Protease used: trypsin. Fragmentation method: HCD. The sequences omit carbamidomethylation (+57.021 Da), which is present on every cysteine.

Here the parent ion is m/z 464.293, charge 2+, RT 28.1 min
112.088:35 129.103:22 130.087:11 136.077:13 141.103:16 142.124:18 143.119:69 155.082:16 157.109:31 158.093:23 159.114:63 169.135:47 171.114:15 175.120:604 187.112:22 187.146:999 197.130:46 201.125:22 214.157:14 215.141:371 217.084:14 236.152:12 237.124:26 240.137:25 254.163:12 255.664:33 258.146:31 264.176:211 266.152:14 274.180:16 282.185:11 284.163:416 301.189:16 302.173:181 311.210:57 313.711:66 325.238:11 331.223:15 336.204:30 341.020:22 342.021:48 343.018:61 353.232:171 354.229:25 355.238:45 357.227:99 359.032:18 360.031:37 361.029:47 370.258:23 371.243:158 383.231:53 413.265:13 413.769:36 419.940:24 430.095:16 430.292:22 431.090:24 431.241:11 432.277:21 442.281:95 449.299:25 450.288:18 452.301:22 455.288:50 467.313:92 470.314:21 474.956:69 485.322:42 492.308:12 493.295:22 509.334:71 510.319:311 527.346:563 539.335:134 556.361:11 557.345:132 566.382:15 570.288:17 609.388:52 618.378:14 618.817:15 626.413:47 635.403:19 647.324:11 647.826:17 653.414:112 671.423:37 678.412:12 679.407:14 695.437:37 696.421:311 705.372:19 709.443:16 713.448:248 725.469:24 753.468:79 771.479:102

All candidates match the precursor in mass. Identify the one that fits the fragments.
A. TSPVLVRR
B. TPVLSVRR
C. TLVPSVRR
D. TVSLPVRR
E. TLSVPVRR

Chosen: E (TLSVPVRR). How many b and y ions does each candidate match? 6 for A, 5 for B, 8 for C, 8 for D and 13 for E.

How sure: 0.99
Explained peaks:
- 175.120: y1
- 331.223: y2
- 430.292: y3
- 527.346: y4
- 264.176: y4(2+)
- 626.413: y5
- 313.711: y5(2+)
- 713.448: y6
- 357.227: y6(2+)
- 413.769: y7(2+)
- 215.141: b2
- 302.173: b3
- 753.468: b7
- 157.109: y1-H2O
- 158.093: y1-NH3
- 413.265: y3-NH3
- 509.334: y4-H2O
- 510.319: y4-NH3
- 255.664: y4-NH3(2+)
- 609.388: y5-NH3
- 695.437: y6-H2O
- 696.421: y6-NH3
- 197.130: b2-H2O
- 284.163: b3-H2O
- 383.231: b4-H2O
- 187.146: a2
- 274.180: a3
- 725.469: a7
- 455.288: prec-H2O(2+)
- 201.125: int. LS
- 353.232: int. PVR
- 452.301: int. VPVR
- 112.088: R-NH3 immonium